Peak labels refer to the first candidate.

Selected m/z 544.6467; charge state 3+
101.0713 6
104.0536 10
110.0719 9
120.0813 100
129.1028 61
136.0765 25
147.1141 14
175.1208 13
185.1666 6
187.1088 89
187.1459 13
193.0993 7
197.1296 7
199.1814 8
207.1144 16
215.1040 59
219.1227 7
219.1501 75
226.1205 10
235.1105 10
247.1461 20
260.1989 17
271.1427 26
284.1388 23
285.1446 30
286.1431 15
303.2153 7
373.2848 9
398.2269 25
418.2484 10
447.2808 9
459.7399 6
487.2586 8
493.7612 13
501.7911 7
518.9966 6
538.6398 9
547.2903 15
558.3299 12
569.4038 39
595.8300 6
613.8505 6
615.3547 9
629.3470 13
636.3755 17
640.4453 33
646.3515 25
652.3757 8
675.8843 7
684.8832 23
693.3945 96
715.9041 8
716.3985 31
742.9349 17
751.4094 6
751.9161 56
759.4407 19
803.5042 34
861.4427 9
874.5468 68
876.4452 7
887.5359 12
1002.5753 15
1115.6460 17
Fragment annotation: 147.11: y1, 303.22: y2, 418.25: y3, 547.29: y4, 646.35: y5, 759.44: y6, 887.54: y7, 1002.58: y8, 501.79: y8++, 1115.65: y9, 558.33: y9++, 636.38: y11++, 693.39: y12++, 742.93: y13++, 247.15: b2, 129.10: y1-H2O, 684.88: y12-NH3++, 219.15: a2, 538.64: parent-H2O+++, 271.14: internal-VNG, 120.08: immonium F
Peptide candidates:
1) FVNGVLDKLVEDRK [almost certain]
Mods: none; Chemical formula: C73H122N20O22; Error: +8.6 ppm; Explained intensity: 43%; Bond coverage: 12 of 13; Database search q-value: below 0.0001; Protein: Transcription antitermination protein NusB (nusB, A0A8S0XYC6); Location: 122-135; Protein's organism: Acididesulfobacillus acetoxydans; Observed mass: 1630.918 Da; Order not fixed by the main ion series: G4-V5
Probable second peptide in the scan: DVAYAPVILK, 2+, precursor 544.83. Ions: 215.10: b2, 260.20: y2, 286.14: b3, 373.28: y3, 569.40: y5, 640.45: y6, 803.50: y7, 874.55: y8

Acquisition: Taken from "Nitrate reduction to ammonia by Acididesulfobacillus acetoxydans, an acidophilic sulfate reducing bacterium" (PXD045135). Species of origin: Acididesulfobacillus acetoxydans. Sample details: strain: DSM 29876; material: cells; medium: anoxic basal medium with glycerol and yeast extract; time: mid-exponential phase; treatment: sulfate as electron acceptor (20 mM sulfate). Peptides were generated by digestion with trypsin. Acquisition details: instrument Orbitrap Exploris 480, fragmentation HCD.